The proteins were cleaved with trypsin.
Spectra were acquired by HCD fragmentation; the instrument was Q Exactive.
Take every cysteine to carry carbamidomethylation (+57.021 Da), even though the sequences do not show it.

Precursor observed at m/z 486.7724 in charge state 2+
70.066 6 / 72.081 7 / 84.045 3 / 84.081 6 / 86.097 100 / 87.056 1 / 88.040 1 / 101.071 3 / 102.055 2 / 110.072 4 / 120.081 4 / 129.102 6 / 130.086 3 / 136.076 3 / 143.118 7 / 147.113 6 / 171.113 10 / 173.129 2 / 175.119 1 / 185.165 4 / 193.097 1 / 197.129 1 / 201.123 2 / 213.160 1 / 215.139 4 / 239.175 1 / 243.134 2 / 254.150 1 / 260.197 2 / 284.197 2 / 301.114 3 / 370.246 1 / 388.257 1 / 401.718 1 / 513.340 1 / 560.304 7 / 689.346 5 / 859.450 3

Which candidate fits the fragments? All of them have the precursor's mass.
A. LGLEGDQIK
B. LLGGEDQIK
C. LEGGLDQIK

Choice A, LGLEGDQIK. The b and y ions that match come to 9 for A, 6 for B and 5 for C.

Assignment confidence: confident
Fragment matches: imm E-H2O (84.05), imm K-NH3 (84.08), imm L/I (86.10), imm D (88.04), imm Q (101.07), imm E (102.06), y(1)-H2O (129.10), y(1)-NH3 (130.09), a(2) (143.12), y(1) (147.11), b(2) (171.11), LE-CO internal (215.14), LE internal (243.13), y(2) (260.20), b(3) (284.20), GDQ internal (301.11), y(3)-H2O (370.25), y(3) (388.26), y(7)(2+) (401.72), y(5) (560.30), y(6) (689.35), y(8) (859.45)